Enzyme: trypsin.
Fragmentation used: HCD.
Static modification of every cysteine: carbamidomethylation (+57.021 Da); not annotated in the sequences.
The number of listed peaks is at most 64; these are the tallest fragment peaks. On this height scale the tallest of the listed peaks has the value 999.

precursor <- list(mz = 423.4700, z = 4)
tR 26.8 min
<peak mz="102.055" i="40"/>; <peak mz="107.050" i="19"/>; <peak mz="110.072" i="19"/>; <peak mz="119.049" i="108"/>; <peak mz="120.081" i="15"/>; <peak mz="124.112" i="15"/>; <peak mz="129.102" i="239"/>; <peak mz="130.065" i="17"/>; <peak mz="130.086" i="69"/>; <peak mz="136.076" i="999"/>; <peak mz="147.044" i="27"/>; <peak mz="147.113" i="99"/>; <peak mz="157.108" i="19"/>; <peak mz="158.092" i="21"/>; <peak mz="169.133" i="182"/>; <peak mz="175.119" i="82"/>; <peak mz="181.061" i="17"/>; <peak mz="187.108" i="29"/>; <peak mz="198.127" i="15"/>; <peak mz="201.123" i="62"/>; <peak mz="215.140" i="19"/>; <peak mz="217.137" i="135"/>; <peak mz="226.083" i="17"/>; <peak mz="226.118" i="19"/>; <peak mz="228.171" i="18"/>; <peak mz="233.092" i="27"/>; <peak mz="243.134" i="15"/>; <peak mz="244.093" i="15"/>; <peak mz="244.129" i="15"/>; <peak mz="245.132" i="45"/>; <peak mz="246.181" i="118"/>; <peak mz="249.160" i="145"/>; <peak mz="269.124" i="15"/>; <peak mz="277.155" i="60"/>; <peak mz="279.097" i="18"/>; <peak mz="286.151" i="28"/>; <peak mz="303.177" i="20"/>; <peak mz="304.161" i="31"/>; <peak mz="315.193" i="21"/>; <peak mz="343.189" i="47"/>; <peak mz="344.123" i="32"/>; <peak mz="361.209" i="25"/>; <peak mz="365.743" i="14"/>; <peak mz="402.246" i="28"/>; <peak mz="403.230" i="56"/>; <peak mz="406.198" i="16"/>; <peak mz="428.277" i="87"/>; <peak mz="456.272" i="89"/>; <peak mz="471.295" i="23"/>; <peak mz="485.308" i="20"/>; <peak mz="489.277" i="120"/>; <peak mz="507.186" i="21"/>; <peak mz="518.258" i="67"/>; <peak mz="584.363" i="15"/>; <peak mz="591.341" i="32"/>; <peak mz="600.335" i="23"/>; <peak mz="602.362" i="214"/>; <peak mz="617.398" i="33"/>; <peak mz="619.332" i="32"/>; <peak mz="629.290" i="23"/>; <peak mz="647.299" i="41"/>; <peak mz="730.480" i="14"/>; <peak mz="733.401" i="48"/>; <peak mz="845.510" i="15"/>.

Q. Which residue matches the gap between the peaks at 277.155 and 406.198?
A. Here the gap is 129.043, a match for glutamate (E) with its residue mass of 129.043.

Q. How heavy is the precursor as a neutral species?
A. The calculation (m/z − 1.00728) × 4 returns 1689.851 Da.

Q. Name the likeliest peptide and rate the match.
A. {"YLENYYDLKKDVK": 0.90}

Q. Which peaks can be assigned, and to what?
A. 102.055 -> Imm-E; 129.102 -> y_1-H2O; 130.086 -> y_1-NH3; 136.076 -> Imm-Y; 147.113 -> y_1; 215.140 -> int(LE-CO); 226.083 -> int(EN-H2O); 228.171 -> y_2-H2O; 243.134 -> int(LE); 244.093 -> int(EN); 244.129 -> int(KD); 246.181 -> y_2; 249.160 -> a_2; 277.155 -> b_2; 279.097 -> int(YD); 361.209 -> y_3; 365.743 -> y_6^2; 406.198 -> b_3; 471.295 -> y_4-H2O; 485.308 -> int(DLKK); 617.398 -> y_5; 730.480 -> y_6; 845.510 -> y_7
Looks chimeric with: LMLSVAGR, charge 2, m/z 423.75; its peaks: 175.119 -> y_1; 245.132 -> b_2; 303.177 -> y_3; 402.246 -> y_4; 489.277 -> y_5; 602.362 -> y_6; 733.401 -> y_7